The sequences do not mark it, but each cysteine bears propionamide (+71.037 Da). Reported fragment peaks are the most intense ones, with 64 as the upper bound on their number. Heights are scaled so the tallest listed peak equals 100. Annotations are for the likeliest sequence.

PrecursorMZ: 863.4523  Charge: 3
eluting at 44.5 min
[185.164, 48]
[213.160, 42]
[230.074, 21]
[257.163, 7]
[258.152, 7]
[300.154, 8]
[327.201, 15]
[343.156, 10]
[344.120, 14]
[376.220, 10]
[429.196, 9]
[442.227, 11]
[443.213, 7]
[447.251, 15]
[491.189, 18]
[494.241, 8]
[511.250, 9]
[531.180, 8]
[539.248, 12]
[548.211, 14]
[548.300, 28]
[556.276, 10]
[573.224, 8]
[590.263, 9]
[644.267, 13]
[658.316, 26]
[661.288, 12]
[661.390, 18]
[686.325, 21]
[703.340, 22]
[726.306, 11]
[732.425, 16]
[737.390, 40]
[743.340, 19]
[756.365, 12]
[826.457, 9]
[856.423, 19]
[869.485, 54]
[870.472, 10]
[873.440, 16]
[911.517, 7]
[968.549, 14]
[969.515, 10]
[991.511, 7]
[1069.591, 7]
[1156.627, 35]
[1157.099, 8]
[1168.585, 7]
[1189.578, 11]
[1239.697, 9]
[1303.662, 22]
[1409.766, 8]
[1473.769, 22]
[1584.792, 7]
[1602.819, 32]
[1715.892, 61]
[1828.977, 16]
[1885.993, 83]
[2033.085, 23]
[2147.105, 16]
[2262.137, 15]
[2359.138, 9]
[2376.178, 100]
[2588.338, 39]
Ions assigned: 185.164 -> a2, 213.160 -> b2, 300.154 -> internal IEG, 327.201 -> b3, 344.120 -> internal NDN, 376.220 -> y3, 442.227 -> b4, 447.251 -> y4, 491.189 -> internal NDNF, 539.248 -> b5-NH3, 548.300 -> y5, 556.276 -> b5, 661.390 -> y6, 686.325 -> b6-NH3, 703.340 -> b6, 732.425 -> y7, 737.390 -> y14^2+, 743.340 -> b7-NH3, 856.423 -> b8-NH3, 869.485 -> y8, 873.440 -> b8, 968.549 -> y9, 969.515 -> b9-NH3, 1069.591 -> y10, 1156.627 -> y11, 1303.662 -> y12, 1409.766 -> y14-CH4SO, 1473.769 -> y14, 1584.792 -> y15-H2O, 1602.819 -> y15, 1715.892 -> y16, 1828.977 -> y17, 1885.993 -> y18, 2033.085 -> y19, 2147.105 -> y20, 2262.137 -> y21, 2359.138 -> y22-NH3, 2376.178 -> y22, 2588.338 -> precursor
Top hit: VINDNFGIIEGLM[Oxidation]STVHAITATQK, high
Bonds covered: 19 of 23; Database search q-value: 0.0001; Precursor neutral mass: 2587.335 Da

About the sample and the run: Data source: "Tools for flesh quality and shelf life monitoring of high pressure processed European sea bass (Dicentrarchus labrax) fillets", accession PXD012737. The sample was sourced from Dicentrarchus labrax. Proteolysis was carried out with trypsin. The instrument used was TripleTOF 5600.